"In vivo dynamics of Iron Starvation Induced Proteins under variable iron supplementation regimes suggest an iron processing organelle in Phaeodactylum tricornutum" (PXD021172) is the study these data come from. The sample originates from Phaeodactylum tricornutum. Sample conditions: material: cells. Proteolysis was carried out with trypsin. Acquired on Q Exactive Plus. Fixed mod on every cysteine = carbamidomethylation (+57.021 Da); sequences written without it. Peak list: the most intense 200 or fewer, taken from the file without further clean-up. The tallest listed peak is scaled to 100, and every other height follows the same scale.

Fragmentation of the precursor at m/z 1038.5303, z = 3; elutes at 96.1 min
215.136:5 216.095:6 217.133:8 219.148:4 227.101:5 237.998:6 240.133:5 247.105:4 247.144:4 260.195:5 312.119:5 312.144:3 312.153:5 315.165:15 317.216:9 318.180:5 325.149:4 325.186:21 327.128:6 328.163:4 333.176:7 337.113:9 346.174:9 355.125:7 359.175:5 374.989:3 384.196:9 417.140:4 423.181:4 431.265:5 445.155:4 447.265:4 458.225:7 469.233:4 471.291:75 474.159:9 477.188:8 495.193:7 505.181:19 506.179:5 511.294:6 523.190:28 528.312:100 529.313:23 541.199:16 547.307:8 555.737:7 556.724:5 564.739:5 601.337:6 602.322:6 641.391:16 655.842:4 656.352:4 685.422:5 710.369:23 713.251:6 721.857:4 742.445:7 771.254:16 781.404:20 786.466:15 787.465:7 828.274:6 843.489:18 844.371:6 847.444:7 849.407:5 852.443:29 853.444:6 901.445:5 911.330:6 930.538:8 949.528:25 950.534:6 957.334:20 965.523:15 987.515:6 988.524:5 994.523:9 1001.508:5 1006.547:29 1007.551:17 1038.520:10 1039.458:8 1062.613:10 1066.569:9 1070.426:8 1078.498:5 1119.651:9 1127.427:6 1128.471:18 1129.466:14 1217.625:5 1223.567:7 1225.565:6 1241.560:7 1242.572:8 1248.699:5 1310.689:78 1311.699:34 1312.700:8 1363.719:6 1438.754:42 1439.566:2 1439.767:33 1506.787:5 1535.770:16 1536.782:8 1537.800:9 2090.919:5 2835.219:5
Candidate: LSQEAEDANTSLIGFVGAPFTLAAYTIEGK (prob. 90%)
Elemental formula: C140H217N33O47; Calculated mass: 3112.5605 Da; Precursor mass error: +2.8 ppm; Cleavages seen: 12 of 29; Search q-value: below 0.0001; Protein's organism: Phaeodactylum tricornutum; Residues whose order the peaks leave open: L1-E4, A5-A8, N9-F15, G17-A18, P19-F20, T26-I27, E28-K30
Assigned peaks:
312.153 → b3-NH3+
315.165 → y3-H2O+
318.180 → int(IGF)
325.186 → int(VGAP)
328.163 → int(PFT-H2O)
333.176 → y3+
346.174 → int(PFT)
431.265 → int(LIGF)
445.155 → int(EAED)
458.225 → b4+
547.307 → y5+
655.842 → y12++
710.369 → y6+
781.404 → y7+
844.371 → b8+
852.443 → y8+
853.444 → y8+ isotope
965.523 → y9+
1038.520 → precursor+++
1066.569 → y10+
1128.471 → b11-H2O+
1129.466 → b11-H2O+ isotope
1241.560 → b12-H2O+
1242.572 → b12-H2O+ isotope
1310.689 → y12+
1311.699 → y12+ isotope
1312.700 → y12+ 2nd isotope
1363.719 → y13-H2O+
1438.754 → y14+
1439.767 → y14+ isotope
1537.800 → y15+